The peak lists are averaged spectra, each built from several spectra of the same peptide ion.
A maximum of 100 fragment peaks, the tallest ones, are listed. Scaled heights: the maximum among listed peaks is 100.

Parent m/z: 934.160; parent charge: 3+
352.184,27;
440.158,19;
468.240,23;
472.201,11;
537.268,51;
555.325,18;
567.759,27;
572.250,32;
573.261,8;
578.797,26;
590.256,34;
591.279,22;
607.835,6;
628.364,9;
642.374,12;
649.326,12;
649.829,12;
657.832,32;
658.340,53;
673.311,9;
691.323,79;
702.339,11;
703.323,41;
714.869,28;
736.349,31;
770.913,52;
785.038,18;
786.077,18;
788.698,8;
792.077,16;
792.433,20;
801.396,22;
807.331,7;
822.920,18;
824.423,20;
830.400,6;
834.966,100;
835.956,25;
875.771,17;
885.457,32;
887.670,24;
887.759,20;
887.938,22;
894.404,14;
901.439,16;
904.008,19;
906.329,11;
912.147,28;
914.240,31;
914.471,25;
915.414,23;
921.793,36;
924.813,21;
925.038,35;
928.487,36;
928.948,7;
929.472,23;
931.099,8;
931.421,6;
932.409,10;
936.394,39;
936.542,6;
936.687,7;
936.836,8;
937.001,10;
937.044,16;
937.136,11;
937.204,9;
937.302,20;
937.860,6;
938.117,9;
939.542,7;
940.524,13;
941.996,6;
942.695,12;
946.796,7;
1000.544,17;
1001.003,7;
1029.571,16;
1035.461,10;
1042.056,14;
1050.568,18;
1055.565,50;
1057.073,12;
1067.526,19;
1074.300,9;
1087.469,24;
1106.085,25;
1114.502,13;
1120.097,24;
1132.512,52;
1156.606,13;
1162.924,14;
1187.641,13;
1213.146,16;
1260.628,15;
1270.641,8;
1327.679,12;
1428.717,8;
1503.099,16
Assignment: ALNEHHVLLEGTLLKPNMVTPGSDSK
ID confidence: 90%
Modified residues: none; Chemical formula: C122H202N34O39S; Matched intensity: 36%; From protein: Fructose-bisphosphate aldolase, cytoplasmic isozyme (P08440); Protein positions: 211-236
Peak assignments: [(590.26, "y6+"), (691.32, "y7+"), (1035.46, "y10+"), (1132.51, "y11+"), (1260.63, "y12+"), (822.92, "y16++"), (1000.54, "y19++"), (702.34, "b6+"), (801.40, "b7+"), (914.47, "b8+"), (1156.61, "b10+"), (578.80, "b10++"), (657.83, "b12++"), (770.91, "b14++"), (834.97, "b15++"), (940.52, "b17++"), (1055.57, "b19++"), (1106.09, "b20++"), (1327.68, "b25++"), (572.25, "y6-H2O+"), (573.26, "y6-NH3+"), (673.31, "y7-H2O+"), (1114.50, "y11-H2O+"), (649.33, "b12-NH3++"), (928.49, "parent-NH3+++"), (649.83, "b12-NH3++ M+1")]

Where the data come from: The biological material was derived from Zea mays. Fragmentation method: CID.